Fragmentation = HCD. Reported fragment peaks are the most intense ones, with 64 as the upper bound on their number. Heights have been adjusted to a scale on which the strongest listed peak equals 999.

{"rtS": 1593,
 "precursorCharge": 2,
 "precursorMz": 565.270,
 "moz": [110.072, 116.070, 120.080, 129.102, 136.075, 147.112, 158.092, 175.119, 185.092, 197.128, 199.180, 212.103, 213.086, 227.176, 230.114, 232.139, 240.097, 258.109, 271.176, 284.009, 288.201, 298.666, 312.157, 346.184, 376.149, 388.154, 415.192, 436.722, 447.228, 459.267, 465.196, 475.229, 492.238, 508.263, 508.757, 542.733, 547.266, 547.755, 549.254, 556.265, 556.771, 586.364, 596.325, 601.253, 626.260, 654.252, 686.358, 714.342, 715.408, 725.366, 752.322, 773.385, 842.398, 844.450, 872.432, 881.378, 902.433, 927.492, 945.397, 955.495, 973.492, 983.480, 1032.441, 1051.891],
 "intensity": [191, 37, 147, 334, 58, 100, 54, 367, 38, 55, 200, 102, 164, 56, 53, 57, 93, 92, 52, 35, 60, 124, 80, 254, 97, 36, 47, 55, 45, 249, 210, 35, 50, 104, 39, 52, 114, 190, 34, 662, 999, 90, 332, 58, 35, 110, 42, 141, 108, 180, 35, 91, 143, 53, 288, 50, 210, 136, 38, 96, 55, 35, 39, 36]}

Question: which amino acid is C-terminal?
Arginine (R)

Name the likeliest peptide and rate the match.
QEFEHINGR
Est. probability: 90%

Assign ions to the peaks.
175.119 -> y1+ | 232.139 -> y2+ | 346.184 -> y3+ | 459.267 -> y4+ | 596.325 -> y5+ | 298.666 -> y5++ | 725.366 -> y6+ | 872.432 -> y7+ | 436.722 -> y7++ | 258.109 -> b2+ | 158.092 -> y1-NH3+ | 492.238 -> y8-H2O++ | 240.097 -> b2-H2O+ | 388.154 -> b3-NH3+ | 654.252 -> b5-NH3+ | 881.378 -> b7-NH3+ | 230.114 -> a2+ | 556.265 -> p-H2O++ | 110.072 -> immonium H | 120.080 -> immonium F